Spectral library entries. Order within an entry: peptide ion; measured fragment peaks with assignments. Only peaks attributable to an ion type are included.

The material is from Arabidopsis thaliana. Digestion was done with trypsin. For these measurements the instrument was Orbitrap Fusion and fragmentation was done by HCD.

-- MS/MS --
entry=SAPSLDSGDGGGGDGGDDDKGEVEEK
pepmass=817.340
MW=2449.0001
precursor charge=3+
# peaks
	(129.1019 | 42) "y(1)-H2O"
	(130.0856 | 16) "y(1)-NH3"
	(131.0810 | 62) "a(2)"
	(147.1122 | 48) "y(1)"
	(159.0760 | 39) "b(2)"
	(258.1443 | 51) "y(2)-H2O"
	(276.1551 | 87) "y(2)"
	(280.1653 | 52) "internal-PSL-H2O"
	(298.1762 | 30) "internal-PSL"
	(325.1489 | 23) "b(4)-H2O"
	(387.1877 | 40) "y(3)-H2O"
	(405.1973 | 27) "y(3)"
	(413.2039 | 100) "internal-PSLD"
	(504.2662 | 40) "y(4)"
	(633.3044 | 15) "y(5)"
	(639.2777 | 22) "y(12)(2+)"
	(690.3299 | 60) "y(6)"
	(810.8342 | 37) "y(17)(2+)"
	(811.3361 | 90) "prec-H2O(3+)"
	(896.8606 | 16) "y(19)(2+)"
	(933.4529 | 21) "y(8)"
	(997.8897 | 35) "y(21)(2+)"
	(1048.4884 | 17) "y(9)"
	(1089.4421 | 27) "y(23)-NH3(2+)"
	(1097.9429 | 14) "y(23)(2+)"
	(1277.5465 | 26) "y(12)"
	(1278.5555 | 41) "y(12)+i"
Confidence in the match: secure

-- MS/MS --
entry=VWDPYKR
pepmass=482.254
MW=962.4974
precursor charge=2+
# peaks
	(84.0804 | 2) "imm(K-NH3)"
	(88.0387 | 3) "imm(D)"
	(136.0751 | 2) "imm(Y)"
	(159.0911 | 9) "imm(W)"
	(175.1184 | 18) "y(1)"
	(258.1593 | 18) "a(2)"
	(282.1688 | 7) "y(4)(2+)"
	(286.1542 | 7) "b(2)"
	(302.1130 | 8) "internal-WD"
	(401.1821 | 3) "b(3)"
	(424.2081 | 2) "y(6)-NH3(2+)"
	(432.7218 | 8) "y(6)(2+)"
	(466.2763 | 4) "y(3)"
	(546.3011 | 5) "y(4)-NH3"
	(563.3290 | 100) "y(4)"
	(660.3500 | 2) "y(5)-H2O"
	(678.3560 | 25) "y(5)"
	(864.4336 | 10) "y(6)"
Confidence in the match: probable

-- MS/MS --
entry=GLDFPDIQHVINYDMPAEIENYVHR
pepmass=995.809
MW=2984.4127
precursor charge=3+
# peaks
	(110.0706 | 13) "imm(H)"
	(120.0801 | 25) "imm(F)"
	(136.0749 | 7) "imm(Y)"
	(141.1015 | 11) "internal-PA-CO"
	(143.1173 | 46) "a(2)"
	(169.0965 | 18) "internal-PA"
	(171.1121 | 34) "b(2)"
	(175.1183 | 30) "y(1)"
	(209.1402 | 6) "internal-HV-CO"
	(213.0865 | 16) "internal-PD"
	(228.1338 | 5) "internal-IN"
	(237.1339 | 10) "internal-HV"
	(278.1144 | 10) "internal-NY"
	(286.1394 | 74) "b(3)"
	(295.1513 | 7) "y(2)-NH3"
	(298.1398 | 29) "internal-PAE"
	(312.1778 | 14) "y(2)"
	(326.1720 | 7) "internal-PDI"
	(365.1927 | 10) "internal-QHV"
	(393.1405 | 9) "internal-NYD"
	(454.2282 | 11) "internal-PDIQ"
	(574.3099 | 10) "y(4)"
	(591.2888 | 25) "internal-PDIQH"
	(614.3100 | 19) "y(10)(2+)"
	(671.3226 | 7) "y(5)-NH3"
	(688.3526 | 28) "y(5)"
	(690.3568 | 32) "internal-PDIQHV"
	(799.3849 | 6) "y(6)-H2O"
	(800.3632 | 6) "y(6)-NH3"
	(817.3931 | 48) "y(6)"
	(930.4783 | 34) "y(7)"
	(1023.4946 | 8) "b(9)"
	(1041.5175 | 7) "y(8)-H2O"
	(1059.5234 | 32) "y(8)"
	(1122.5560 | 10) "b(10)"
	(1130.5609 | 28) "y(9)"
	(1227.6100 | 100) "y(10)"
	(1235.6417 | 8) "b(11)"
	(1358.6514 | 24) "y(11)"
	(1473.6726 | 11) "y(12)"
	(1627.7743 | 10) "b(14)"
	(1758.8101 | 6) "b(15)"
Confidence in the match: secure

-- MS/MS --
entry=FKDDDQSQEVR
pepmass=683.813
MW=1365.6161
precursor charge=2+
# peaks
	(120.0810 | 10) "imm(F)"
	(175.1184 | 14) "y(1)"
	(274.1873 | 12) "y(2)"
	(276.1712 | 15) "b(2)"
	(391.1931 | 16) "b(3)"
	(403.2309 | 15) "y(3)"
	(610.2806 | 51) "y(10)(2+)"
	(618.3198 | 22) "y(5)"
	(746.3802 | 33) "y(6)"
	(861.4121 | 26) "y(7)"
	(976.4327 | 29) "y(8)"
	(1091.4609 | 100) "y(9)"
Confidence in the match: secure

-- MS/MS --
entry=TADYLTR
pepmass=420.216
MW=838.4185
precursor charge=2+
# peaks
	(74.0596 | 28) "a(1)"
	(86.0958 | 7) "imm(L/I)"
	(136.0752 | 8) "imm(Y)"
	(145.0965 | 100) "a(2)"
	(155.0803 | 2) "b(2)-H2O"
	(158.0911 | 3) "y(1)-NH3"
	(173.0915 | 26) "b(2)"
	(175.1181 | 19) "y(1)"
	(187.0713 | 3) "internal-AD"
	(215.1378 | 4) "internal-LT"
	(251.1019 | 10) "internal-DY-CO"
	(259.1394 | 13) "y(2)-NH3"
	(276.1658 | 9) "y(2)"
	(279.0973 | 10) "internal-DY"
	(288.1185 | 8) "b(3)"
	(350.1351 | 3) "internal-ADY"
	(372.2208 | 3) "y(3)-NH3"
	(389.2498 | 17) "y(3)"
	(392.1793 | 3) "internal-DYL"
	(535.2885 | 3) "y(4)-NH3"
	(552.3131 | 52) "y(4)"
	(649.3244 | 2) "y(5)-H2O"
	(650.3167 | 3) "y(5)-NH3"
	(667.3392 | 69) "y(5)"
	(738.3737 | 16) "y(6)"
Confidence in the match: secure